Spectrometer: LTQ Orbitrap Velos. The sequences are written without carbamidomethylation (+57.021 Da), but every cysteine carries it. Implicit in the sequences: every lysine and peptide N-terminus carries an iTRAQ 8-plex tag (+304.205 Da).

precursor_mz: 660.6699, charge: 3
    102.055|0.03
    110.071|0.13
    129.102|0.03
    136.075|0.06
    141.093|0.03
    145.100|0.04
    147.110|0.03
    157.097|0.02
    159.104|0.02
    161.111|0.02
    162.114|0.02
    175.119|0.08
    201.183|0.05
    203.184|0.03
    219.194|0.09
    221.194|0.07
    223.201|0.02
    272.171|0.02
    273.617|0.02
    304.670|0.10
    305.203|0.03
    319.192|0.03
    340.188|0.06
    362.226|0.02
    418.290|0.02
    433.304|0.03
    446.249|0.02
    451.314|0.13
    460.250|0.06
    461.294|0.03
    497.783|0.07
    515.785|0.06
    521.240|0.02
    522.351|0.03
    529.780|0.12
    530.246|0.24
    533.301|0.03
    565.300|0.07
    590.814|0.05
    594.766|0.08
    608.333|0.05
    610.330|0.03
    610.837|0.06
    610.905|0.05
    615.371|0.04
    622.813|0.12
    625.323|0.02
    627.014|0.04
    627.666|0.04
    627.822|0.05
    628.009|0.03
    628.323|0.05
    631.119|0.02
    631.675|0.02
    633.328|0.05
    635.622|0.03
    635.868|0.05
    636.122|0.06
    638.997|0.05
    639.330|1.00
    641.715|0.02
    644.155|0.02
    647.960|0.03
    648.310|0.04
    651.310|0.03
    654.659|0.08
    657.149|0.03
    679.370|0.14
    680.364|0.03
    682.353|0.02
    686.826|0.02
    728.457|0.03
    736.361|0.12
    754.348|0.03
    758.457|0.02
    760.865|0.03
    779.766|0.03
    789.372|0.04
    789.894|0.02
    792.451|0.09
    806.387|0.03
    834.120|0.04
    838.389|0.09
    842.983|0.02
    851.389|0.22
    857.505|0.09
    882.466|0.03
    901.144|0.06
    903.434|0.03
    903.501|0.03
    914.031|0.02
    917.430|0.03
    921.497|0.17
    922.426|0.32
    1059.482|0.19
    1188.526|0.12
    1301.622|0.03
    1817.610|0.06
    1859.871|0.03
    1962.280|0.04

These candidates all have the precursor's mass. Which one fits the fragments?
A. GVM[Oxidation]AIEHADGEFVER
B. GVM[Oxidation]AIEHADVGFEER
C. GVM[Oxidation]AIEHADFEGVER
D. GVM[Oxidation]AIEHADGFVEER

Result: C, GVM[Oxidation]AIEHADFEGVER. Matching b and y ions: 22 for A, 21 for B, 24 for C and 21 for D.

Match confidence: 0.99
Matched peaks: {"102.055": "immonium E", "110.071": "immonium H", "129.102": "internal GV-CO", "157.097": "internal GV", "175.119": "y1", "362.226": "b1", "433.304": "a2", "460.250": "y4", "461.294": "b2", "521.240": "y9-H2O^2+", "529.780": "b7^2+", "530.246": "y9^2+", "565.300": "b8^2+", "594.766": "y10^2+", "608.333": "b3", "615.371": "b4-CH4SO", "622.813": "b9^2+", "639.330": "p-CH4SO^3+", "651.310": "y11^2+", "654.659": "p-H2O^3+", "679.370": "b4", "680.364": "b4 iso1", "686.826": "y12^2+", "728.457": "b5-CH4SO", "736.361": "y6", "760.865": "b11^2+", "789.372": "b12^2+", "792.451": "b5", "851.389": "y7", "857.505": "b6-CH4SO", "903.434": "b14^2+", "903.501": "b6-H2O", "921.497": "b6", "922.426": "y8", "1059.482": "y9", "1188.526": "y10", "1301.622": "y11"}